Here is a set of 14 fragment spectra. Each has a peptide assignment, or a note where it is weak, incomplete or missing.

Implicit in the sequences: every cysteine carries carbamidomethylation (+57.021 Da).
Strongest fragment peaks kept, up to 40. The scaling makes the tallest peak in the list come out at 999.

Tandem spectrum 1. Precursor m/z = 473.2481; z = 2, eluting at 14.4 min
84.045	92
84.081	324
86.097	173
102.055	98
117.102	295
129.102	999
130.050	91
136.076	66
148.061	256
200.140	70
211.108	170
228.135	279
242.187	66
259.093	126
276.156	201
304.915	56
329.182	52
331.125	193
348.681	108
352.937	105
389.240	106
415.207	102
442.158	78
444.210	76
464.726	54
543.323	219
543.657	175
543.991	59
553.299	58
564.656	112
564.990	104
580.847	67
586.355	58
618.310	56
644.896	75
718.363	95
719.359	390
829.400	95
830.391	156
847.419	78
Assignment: VQEKAIEE
Match probability: 0.40
Also possible: none
Explained peaks: E-H2O immonium (84.045), K-NH3 immonium (84.081), L/I immonium (86.097), E immonium (102.055), y(1)-H2O (130.050), y(1) (148.061), a(2) (200.140), b(2)-NH3 (211.108), b(2) (228.135), y(2)-H2O (259.093), a(3) (329.182), y(7)-NH3++ (415.207), prec-NH3++ (464.726), y(6) (718.363), y(7)-NH3 (829.400)

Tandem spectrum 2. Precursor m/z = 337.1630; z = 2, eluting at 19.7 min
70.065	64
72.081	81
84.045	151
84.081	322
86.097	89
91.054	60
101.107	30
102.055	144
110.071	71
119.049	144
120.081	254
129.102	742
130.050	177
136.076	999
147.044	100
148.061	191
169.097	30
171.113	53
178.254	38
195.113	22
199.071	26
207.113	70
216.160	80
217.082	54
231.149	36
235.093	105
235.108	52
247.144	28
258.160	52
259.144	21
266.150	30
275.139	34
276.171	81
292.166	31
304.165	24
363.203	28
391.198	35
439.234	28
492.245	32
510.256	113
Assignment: unassigned

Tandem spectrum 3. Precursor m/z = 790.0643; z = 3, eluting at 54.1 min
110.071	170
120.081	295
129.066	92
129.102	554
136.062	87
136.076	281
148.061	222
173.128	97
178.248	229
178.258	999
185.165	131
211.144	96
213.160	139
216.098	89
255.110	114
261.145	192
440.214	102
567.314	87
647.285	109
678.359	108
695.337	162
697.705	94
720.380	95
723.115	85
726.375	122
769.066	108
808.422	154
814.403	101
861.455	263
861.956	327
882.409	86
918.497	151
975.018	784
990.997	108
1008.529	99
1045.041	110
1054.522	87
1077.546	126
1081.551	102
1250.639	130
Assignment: no reliable match

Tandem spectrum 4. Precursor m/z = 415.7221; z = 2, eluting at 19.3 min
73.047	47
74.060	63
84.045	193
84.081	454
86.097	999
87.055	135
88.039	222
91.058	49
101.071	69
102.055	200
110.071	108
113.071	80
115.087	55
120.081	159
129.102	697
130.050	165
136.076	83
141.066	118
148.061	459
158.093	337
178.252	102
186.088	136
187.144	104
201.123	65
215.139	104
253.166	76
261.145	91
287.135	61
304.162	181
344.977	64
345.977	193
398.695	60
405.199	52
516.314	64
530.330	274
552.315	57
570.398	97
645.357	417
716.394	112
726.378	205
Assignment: NADIIRE
Match probability: 0.95
Also possible: none
Modifications: none; Bond coverage: 5 of 6; Stretches of unproven order: none
Explained peaks: E-H2O immonium (84.045), L/I immonium (86.097), a(1) (87.055), D immonium (88.039), E immonium (102.055), y(1)-H2O (130.050), y(1) (148.061), a(2) (158.093), b(2) (186.088), y(2)-NH3 (287.135), y(2) (304.162), y(4) (530.330), y(5) (645.357), y(6) (716.394)

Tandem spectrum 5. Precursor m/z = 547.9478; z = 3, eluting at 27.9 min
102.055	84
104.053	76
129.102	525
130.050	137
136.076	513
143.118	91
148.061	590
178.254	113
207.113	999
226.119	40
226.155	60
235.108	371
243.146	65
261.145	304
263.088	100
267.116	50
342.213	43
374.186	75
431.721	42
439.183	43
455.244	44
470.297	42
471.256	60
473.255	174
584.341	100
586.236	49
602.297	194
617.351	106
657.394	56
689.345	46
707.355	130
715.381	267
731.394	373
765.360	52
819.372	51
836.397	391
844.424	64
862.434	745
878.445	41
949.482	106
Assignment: GIKMSKPKWPPEDE
Match probability: 0.60
Also possible: none
Explained peaks: E immonium (102.055), M immonium (104.053), y(1)-H2O (130.050), a(2) (143.118), y(1) (148.061), b(4)-NH3++ (207.113), y(2) (263.088), int. PPED (439.183), y(5) (586.236), b(11)-NH3++ (617.351)

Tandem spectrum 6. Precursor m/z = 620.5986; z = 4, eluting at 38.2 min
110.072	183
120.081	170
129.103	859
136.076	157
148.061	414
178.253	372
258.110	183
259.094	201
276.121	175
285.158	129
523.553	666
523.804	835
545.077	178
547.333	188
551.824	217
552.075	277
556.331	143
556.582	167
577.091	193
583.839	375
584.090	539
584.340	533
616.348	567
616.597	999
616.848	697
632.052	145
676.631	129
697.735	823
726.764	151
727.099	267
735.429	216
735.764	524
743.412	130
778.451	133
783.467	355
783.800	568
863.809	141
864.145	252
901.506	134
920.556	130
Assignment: NRAKSVLKKLRGTADVTHDLQE
Match probability: 0.60
Also possible: none
Explained peaks: H immonium (110.072), y(1) (148.061), y(2)-H2O (258.110), y(2)-NH3 (259.094), y(2) (276.121), prec-NH3++++ (616.348), prec-NH3++++ iso1 (616.597), prec-NH3++++ iso2 (616.848), b(19)+++ (697.735), b(20)+++ (735.429), b(20)+++ iso1 (735.764)

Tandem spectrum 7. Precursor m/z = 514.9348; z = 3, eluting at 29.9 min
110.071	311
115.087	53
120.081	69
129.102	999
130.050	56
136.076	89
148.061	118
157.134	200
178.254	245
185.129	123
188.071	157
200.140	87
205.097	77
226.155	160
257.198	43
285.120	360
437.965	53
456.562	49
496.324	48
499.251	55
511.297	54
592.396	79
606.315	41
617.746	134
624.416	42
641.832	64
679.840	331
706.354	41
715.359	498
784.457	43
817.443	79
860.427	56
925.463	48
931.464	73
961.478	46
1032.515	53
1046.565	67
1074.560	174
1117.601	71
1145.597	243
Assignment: IANYRPTLDTLHE
Match probability: 0.99
Also possible: none
Modifications: none; Bond coverage: 7 of 12; From protein: Spectrin beta chain, non-erythrocytic 1 (SPTBN1, Q01082); Stretches of unproven order: N3-R5, P6-D9
Explained peaks: H immonium (110.071), y(1)-H2O (130.050), Y immonium (136.076), y(1) (148.061), a(2) (157.134), b(2) (185.129), y(2) (285.120), y(4) (499.251), y(11)++ (679.840), y(12)-H2O++ (706.354), y(12)++ (715.359), y(8) (925.463), a(10) (1117.601), b(10) (1145.597)

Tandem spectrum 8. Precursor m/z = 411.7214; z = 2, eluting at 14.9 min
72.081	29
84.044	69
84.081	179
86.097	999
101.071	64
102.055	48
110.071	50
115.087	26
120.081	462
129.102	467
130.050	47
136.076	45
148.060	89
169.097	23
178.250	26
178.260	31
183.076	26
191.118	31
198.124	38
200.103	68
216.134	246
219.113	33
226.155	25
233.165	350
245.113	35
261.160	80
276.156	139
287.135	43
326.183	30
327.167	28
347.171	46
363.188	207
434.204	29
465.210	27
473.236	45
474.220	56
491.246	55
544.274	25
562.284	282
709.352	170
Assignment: IFAQSKE
Match probability: 0.99
Also possible: none
Modifications: none; Bond coverage: 6 of 6; From protein: Myosin-10 (MYH10, P35580); Stretches of unproven order: none
Explained peaks: E-H2O immonium (84.044), K-NH3 immonium (84.081), L/I immonium (86.097), Q immonium (101.071), E immonium (102.055), F immonium (120.081), y(1)-H2O (130.050), y(1) (148.060), int. FA-CO (191.118), int. SK-H2O (198.124), int. AQ (200.103), int. SK (216.134), int. FA (219.113), a(2) (233.165), b(2) (261.160), y(2) (276.156), int. AQS (287.135), int. FAQ (347.171), y(3) (363.188), int. FAQS (434.204), y(4)-H2O (473.236), y(4)-NH3 (474.220), y(4) (491.246), y(5)-H2O (544.274), y(5) (562.284), y(6) (709.352)

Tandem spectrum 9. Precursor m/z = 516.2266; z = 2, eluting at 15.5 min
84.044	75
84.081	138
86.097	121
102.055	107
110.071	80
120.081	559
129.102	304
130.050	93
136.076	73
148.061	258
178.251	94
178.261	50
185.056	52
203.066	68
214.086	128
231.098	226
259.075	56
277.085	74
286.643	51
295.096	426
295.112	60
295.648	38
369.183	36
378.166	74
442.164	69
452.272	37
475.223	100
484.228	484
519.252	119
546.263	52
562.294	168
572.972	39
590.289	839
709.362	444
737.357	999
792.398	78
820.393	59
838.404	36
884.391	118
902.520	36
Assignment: no peptide assigned

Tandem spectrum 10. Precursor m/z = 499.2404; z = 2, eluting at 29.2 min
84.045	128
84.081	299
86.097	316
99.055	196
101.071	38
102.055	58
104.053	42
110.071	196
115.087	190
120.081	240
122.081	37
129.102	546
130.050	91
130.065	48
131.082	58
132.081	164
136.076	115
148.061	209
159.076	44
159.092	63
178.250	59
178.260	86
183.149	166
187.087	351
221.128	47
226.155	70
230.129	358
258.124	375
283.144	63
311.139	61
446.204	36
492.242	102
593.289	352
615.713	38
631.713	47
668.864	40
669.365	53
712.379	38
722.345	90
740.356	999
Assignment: AWFTSRTE
Match probability: 0.95
Also possible: none
Modifications: none; Bond coverage: 4 of 7; From protein: Keratin, type I cytoskeletal 19 (KRT19, P08727); Stretches of unproven order: A1-W2, S5-T7
Explained peaks: E-H2O immonium (84.045), E immonium (102.055), F immonium (120.081), y(1)-H2O (130.050), y(1) (148.061), W immonium (159.092), a(2) (230.129), b(2) (258.124), y(4) (492.242), y(5) (593.289), y(6)-H2O (722.345), y(6) (740.356)

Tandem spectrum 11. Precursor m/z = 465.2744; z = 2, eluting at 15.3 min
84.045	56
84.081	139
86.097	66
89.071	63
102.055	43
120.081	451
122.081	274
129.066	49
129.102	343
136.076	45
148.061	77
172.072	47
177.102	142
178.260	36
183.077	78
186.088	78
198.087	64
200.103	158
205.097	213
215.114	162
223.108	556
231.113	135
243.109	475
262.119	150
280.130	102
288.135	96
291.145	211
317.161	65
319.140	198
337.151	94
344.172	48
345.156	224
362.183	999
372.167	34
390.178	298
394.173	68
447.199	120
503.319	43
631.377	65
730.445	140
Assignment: AQVQASVVK
Match probability: 0.80
Also possible: none
Explained peaks: Q-NH3 immonium (84.045), K-NH3 immonium (84.081), y(1)-H2O (129.102), b(2)-NH3 (183.077), b(2) (200.103), y(5) (503.319), y(6) (631.377), y(7) (730.445)

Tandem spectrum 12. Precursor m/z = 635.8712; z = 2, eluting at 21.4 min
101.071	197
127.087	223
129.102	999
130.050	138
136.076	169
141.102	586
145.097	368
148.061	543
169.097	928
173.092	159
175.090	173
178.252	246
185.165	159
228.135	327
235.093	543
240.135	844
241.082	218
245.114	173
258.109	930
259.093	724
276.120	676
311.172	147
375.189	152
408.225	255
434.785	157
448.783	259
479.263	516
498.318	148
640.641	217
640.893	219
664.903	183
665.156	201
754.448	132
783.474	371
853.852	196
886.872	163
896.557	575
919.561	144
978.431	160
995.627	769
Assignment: LKKAQDVLVQE
Match probability: 0.90
Also possible: none
Modifications: none; Bond coverage: 4 of 10; From protein: Cell division cycle 5-like protein (CDC5L, Q99459); Stretches of unproven order: L1-V7
Explained peaks: Q immonium (101.071), y(1)-H2O (130.050), y(1) (148.061), y(2)-H2O (258.109), y(2)-NH3 (259.093), y(2) (276.120), y(3) (375.189), b(8)++ (448.783), b(9)++ (498.318), b(7) (783.474), b(8) (896.557), b(9) (995.627)

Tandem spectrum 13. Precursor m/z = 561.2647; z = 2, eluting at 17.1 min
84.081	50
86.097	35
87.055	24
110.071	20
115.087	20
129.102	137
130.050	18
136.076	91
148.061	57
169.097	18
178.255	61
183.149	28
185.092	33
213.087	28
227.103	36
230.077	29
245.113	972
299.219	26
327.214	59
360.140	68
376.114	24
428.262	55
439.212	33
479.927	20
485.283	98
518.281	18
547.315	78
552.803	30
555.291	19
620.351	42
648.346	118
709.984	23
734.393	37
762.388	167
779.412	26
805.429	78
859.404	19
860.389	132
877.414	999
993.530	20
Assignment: RAVTGYNDPE
Match probability: 0.99
Also possible: none
Modifications: none; Bond coverage: 7 of 9; From protein: Desmoplakin (DSP, P15924); Stretches of unproven order: R1-V3
Explained peaks: N immonium (87.055), y(1)-H2O (130.050), Y immonium (136.076), y(1) (148.061), int. DP-CO (185.092), int. DP (213.087), y(2)-H2O (227.103), int. ND (230.077), y(2) (245.113), a(3) (299.219), b(3) (327.214), y(3) (360.140), b(4) (428.262), b(8)++ (439.212), b(5) (485.283), a(6) (620.351), b(6) (648.346), a(7) (734.393), b(7) (762.388), b(8)-H2O (859.404), b(8)-NH3 (860.389), b(8) (877.414)

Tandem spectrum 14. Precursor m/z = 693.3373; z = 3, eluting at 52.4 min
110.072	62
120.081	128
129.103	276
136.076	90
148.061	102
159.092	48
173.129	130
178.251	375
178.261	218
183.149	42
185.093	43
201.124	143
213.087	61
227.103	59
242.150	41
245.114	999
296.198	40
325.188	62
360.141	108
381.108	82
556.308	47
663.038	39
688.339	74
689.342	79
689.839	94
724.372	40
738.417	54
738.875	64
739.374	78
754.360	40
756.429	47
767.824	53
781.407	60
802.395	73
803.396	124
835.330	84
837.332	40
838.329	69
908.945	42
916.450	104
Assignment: unknown

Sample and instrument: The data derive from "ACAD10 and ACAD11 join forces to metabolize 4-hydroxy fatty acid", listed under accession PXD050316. Taxonomy: Homo sapiens. The study examines how ACAD10 and ACAD11 metabolize 4-hydroxy fatty acids and how ACAD10 is internally cleaved during maturation. This dataset contains proteomic analysis of HA-tagged ACAD10 pulled down from HepG2 cells, used to map the internal cleavage site of ACAD10 by searching with trypsin or GluC (semi-specific) digestion settings. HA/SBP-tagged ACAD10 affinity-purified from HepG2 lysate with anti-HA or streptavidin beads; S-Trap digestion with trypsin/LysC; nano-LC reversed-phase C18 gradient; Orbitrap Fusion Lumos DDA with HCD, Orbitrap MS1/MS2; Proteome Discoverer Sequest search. Sample conditions: material: cell lysate affinity pull-down; extract: anti-HA pull-down. Peptides were generated by digestion with Glu-C. Instrument: Orbitrap Fusion Lumos (fragmentation by HCD).